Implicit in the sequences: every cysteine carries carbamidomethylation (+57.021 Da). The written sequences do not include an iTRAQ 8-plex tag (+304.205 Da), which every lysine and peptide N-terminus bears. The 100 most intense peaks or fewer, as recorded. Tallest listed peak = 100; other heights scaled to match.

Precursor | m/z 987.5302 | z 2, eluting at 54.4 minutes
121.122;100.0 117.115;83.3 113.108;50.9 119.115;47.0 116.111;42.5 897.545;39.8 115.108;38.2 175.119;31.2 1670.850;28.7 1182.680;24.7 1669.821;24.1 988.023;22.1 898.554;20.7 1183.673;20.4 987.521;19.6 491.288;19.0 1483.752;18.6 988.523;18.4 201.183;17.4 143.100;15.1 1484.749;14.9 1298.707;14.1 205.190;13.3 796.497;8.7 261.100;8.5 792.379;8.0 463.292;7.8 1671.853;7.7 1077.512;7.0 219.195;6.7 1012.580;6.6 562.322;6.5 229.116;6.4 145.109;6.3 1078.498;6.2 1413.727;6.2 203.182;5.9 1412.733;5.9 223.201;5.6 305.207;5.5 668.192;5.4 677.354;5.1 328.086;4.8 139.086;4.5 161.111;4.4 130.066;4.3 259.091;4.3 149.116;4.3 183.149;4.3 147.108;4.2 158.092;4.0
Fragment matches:
175.12	y1+
796.50	y7+
897.55	y8+
1012.58	y9+
1182.68	y11+
1412.73	y13+
1483.75	y14+
491.29	b1+
562.32	b2+
677.35	b3+
792.38	b4+
1077.51	b7+
158.09	y1-NH3+
463.29	a1+
229.12	LD internal
113.11	reporter
115.11	reporter
116.11	reporter
117.12	reporter
119.12	reporter
121.12	reporter
898.55	y8+ iso1
1413.73	y13+ iso1
1484.75	y14+ iso1
Best candidate: WADDGLDTGPILLQR
Certainty: high, 99%
Close rivals: none found
Theoretical neutral mass: 1973.0525 Da
Precursor error: -3.4 ppm
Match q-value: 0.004
Measured neutral mass: 1973.046 Da
Peptide ends: one end was not made by the enzyme

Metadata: Peptides were generated by digestion with trypsin. The experiment used Q Exactive as its mass spectrometer.